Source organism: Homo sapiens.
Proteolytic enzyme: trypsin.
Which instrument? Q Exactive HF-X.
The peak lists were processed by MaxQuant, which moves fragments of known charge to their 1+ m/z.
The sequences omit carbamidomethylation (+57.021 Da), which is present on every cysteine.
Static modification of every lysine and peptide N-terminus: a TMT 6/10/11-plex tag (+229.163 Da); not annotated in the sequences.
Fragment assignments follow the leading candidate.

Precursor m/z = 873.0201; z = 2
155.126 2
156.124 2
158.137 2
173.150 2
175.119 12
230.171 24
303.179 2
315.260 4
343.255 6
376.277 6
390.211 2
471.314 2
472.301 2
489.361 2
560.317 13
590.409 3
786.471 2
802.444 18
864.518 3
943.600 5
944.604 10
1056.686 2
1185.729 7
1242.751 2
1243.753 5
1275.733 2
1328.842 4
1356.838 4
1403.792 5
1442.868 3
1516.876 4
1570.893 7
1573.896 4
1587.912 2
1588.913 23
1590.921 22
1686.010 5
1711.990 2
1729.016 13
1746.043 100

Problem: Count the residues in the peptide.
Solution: 11 residues in total.

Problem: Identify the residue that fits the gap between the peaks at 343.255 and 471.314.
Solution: Subtraction gives 128.059, which matches the residue mass of glutamine (Q) (128.059).

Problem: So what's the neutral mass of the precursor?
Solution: It comes to 1744.026 Da, via (m/z − 1.00728) × 2.

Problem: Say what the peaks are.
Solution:
| m/z | ion |
|---|---|
| 175.119 | y1 |
| 303.179 | y2 |
| 390.211 | y3 |
| 560.317 | y5 |
| 802.444 | y7 |
| 343.255 | b1 |
| 471.314 | b2 |
| 943.600 | b4 |
| 1056.686 | b5 |
| 1185.729 | b6 |
| 1242.751 | b7 |
| 1442.868 | b9 |
| 315.260 | a1 |
| 230.171 | intact tag |

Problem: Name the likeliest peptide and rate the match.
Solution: LQKDLEGLSQR
ID confidence: 99%

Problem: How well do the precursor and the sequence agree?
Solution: Calculation gives m/z 873.0197, hence an error of +0.4 ppm.

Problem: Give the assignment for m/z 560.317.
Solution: The peak at m/z 560.317 belongs to y5, i.e. the last 5 residues (GLSQR), charge 1+.

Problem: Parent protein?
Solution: Myosin-9 (MYH9, P35579), residues 1390 to 1400.

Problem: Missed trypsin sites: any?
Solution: 1, after K3.